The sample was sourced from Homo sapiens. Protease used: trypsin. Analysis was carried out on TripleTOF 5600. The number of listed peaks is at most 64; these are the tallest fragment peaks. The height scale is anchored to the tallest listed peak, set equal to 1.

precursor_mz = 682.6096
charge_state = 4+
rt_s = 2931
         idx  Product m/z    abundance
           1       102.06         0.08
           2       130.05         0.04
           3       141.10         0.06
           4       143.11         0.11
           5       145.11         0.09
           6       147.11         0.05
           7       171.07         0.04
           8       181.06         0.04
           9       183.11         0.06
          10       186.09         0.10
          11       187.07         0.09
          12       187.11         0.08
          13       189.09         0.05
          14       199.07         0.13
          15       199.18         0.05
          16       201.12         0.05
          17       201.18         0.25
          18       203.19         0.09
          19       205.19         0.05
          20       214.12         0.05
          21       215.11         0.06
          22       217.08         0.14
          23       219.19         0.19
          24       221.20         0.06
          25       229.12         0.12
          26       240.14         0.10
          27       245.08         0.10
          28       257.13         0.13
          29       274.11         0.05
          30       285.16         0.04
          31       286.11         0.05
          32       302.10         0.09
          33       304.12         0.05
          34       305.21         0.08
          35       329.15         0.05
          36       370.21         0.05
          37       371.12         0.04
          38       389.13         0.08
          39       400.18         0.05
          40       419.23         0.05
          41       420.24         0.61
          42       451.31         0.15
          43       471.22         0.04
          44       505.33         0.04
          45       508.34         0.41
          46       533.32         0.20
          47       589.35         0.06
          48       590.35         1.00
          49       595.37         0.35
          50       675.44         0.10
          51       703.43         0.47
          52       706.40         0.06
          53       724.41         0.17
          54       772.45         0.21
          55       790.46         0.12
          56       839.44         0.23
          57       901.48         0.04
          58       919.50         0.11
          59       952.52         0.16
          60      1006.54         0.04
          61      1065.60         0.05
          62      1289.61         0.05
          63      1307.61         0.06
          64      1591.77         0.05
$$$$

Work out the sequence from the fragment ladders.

With m/z 682.6096 and charge 4+, the precursor has a neutral mass of 2726.409 Da.

y-ion ladder, read starting at the C-terminus, from H2O plus a proton (19.018):
y1 451.31: +432.29 = K(+304.21)
y2 508.34: +57.03 = G
y3 595.37: +87.03 = S
y4 724.41: +129.04 = E
y5 839.44: +115.03 = D
y6 952.52: +113.08 = L/I
y7 1065.60: +113.08 = L/I
Step from the last y ion to MH+: 1661.82 = a gap, not read here

We read the b series from the N-terminus, starting from a proton (1.007):
b1 420.24: +419.23 = D with the terminal +304.21
b2 533.32: +113.08 = L/I
b3 590.35: +57.03 = G
b4 703.43: +113.08 = L/I
b5 790.46: +87.03 = S
b6 919.50: +129.04 = E
b7 1006.54: +87.04 = S
b ion 1591.77: +585.23 = a gap, not read here

Given the precursor mass, the b ion at 1591.77 and the y ion at 1065.60 break bonds that are 71.05 apart: A

Sequence with mass gaps: (+304.21)-DLGLSES[585.23]ALLDESGK(+304.21). I and L are not distinguished.

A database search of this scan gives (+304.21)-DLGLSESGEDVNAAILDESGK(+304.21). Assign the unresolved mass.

The gap of 585.23 is GEDVNA, calculated 585.239.
Total: 2726.407 Da calculated, 2726.409 Da from the precursor.

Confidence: 0.99
Fragment matches: internal-LS-H2O 183.11; internal-NA 186.09; internal-GE 187.07; internal-SE-H2O 199.07; internal-LS 201.12; internal-SE 217.08; tag ion 305.21; internal-NAAI 370.21; internal-SGED 389.13; b1 420.24; y1 451.31; a2 505.33; y2 508.34; b2 533.32; b3 590.35; y3 595.37; a4 675.44; b4 703.43; y4-H2O 706.40; y4 724.41; b5-H2O 772.45; b5 790.46; y5 839.44; b6-H2O 901.48; b6 919.50; y6 952.52; b7 1006.54; y7 1065.60; b10-H2O 1289.61; b10 1307.61; b13 1591.77